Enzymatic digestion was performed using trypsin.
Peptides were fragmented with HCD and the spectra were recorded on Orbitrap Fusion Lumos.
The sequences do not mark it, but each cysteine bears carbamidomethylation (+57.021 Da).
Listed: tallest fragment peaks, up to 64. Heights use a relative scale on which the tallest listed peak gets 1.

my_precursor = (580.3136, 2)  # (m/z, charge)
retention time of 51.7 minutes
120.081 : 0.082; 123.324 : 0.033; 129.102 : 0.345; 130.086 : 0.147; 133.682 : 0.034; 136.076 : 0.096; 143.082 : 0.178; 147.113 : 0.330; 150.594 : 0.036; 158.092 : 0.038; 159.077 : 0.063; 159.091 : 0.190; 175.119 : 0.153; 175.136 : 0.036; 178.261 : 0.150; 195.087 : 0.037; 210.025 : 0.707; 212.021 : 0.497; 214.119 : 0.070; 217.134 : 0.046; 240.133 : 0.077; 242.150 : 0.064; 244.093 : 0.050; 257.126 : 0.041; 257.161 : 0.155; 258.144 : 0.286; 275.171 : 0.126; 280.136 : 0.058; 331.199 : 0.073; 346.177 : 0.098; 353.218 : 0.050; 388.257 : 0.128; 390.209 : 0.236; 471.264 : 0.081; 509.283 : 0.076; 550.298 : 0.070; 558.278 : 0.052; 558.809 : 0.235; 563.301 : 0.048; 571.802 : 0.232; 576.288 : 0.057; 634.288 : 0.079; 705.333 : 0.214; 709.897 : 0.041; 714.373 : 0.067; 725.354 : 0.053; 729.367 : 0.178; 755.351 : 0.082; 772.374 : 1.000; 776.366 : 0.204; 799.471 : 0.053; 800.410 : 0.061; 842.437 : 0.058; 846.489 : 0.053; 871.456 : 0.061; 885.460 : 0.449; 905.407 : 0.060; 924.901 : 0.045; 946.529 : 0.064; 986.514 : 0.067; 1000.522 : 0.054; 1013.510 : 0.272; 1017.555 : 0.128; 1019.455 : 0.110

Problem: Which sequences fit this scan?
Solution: [+43.0058]-VATRWDIQK
Confidence in the match: 85%
Other contenders: none found

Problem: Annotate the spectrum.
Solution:
- 129.102: y1-H2O+
- 130.086: y1-NH3+
- 143.082: b1+
- 147.113: y1+
- 159.091: imm. W
- 214.119: b2+
- 242.150: int IQ
- 257.161: y2-H2O+
- 258.144: y2-NH3+
- 275.171: y2+
- 388.257: y3+
- 471.264: b4+
- 509.283: y8++
- 571.802: precursor-NH3++
- 755.351: b6-NH3+
- 772.374: b6+
- 885.460: b7+
- 1000.522: y8-NH3+
- 1013.510: b8+
- 1017.555: y8+

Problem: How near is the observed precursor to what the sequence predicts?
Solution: The m/z calculates to 580.3146, so the error is -1.6 ppm.

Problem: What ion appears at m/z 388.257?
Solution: At m/z 388.257 the ion is y3+, which denotes the last 3 residues (IQK), charge 1+.

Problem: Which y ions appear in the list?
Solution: y1, y2, y3 and y8.

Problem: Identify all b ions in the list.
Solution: b1, b2, b4, b6, b7 and b8.